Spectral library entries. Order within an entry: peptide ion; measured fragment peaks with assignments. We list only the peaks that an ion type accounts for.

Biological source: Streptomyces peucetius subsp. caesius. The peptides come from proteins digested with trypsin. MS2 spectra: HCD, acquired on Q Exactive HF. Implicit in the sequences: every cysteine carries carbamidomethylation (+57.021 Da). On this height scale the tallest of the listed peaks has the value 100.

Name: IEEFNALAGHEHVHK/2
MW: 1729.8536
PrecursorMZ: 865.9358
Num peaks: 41
120.081 19 imm. F
129.102 42 y1-H2O
147.113 18 y1
215.139 60 a2
237.135 19 internal-HV
243.134 100 b2
262.118 20 internal-FN
266.161 46 y2-H2O
284.172 68 y2
299.172 11 internal-NAL
333.157 19 internal-FNA
372.177 63 b3
373.151 16 internal-EFN-H2O
383.240 15 y3
391.161 12 internal-EFN
446.243 27 internal-FNAL
461.188 10 internal-GHEH
462.196 14 internal-EFNA
520.302 30 y4
649.349 21 y5
671.829 11 y12-NH3++
680.351 11 y12++
687.297 16 b6-NH3
704.320 20 b6
736.360 10 y13-NH3++
786.390 28 y6
825.411 10 y7-H2O
843.421 63 y7
856.925 11 precursor-H2O++
857.435 18 precursor-NH3++
896.452 13 y8-H2O
914.460 90 y8
1027.545 52 y9
1098.581 38 y10
1195.596 10 y11-NH3
1211.564 13 b11
1212.619 34 y11
1342.657 15 y12-NH3
1348.619 19 b12
1359.677 14 y12
1447.718 20 b13
Certainty: 0.99

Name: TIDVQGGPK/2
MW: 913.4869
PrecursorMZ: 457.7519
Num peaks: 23
70.066 16 imm. P
72.081 8 imm. V
74.061 7 a1
84.045 4 imm. Q-NH3
84.081 8 imm. K-NH3
86.097 16 imm. L/I
88.040 2 imm. D
101.071 11 imm. Q
129.102 16 y1-H2O
130.086 3 y1-NH3
147.113 4 y1
155.081 2 internal-GP
187.144 100 a2
215.139 7 b2
226.155 4 y2-H2O
244.166 12 y2
301.186 5 y3
330.166 3 b3
358.210 12 y4
469.241 4 y5-NH3
486.265 5 y5
585.335 7 y6
700.363 33 y7
Certainty: 0.99

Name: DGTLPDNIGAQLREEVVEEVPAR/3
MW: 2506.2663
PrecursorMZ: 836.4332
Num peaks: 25
175.120 12 y1
185.092 7 internal-PD-CO
197.129 9 internal-VP
200.140 5 internal-NI-CO
213.087 9 internal-PD
228.134 6 internal-NI
229.118 12 internal-EV
242.151 6 internal-QL
246.108 12 a3
256.093 44 b3-H2O
274.103 43 b3
326.182 5 y3-NH3
327.128 11 internal-PDN
343.208 9 y3
369.178 10 b4-H2O
442.277 16 y4
571.326 7 y5
799.425 7 y7
841.446 36 y15++
897.989 6 y16++
898.495 9 y8
955.012 20 y17++
1012.525 11 y18++
1052.540 5 y19-NH3++
1061.050 100 y19++
Certainty: 0.99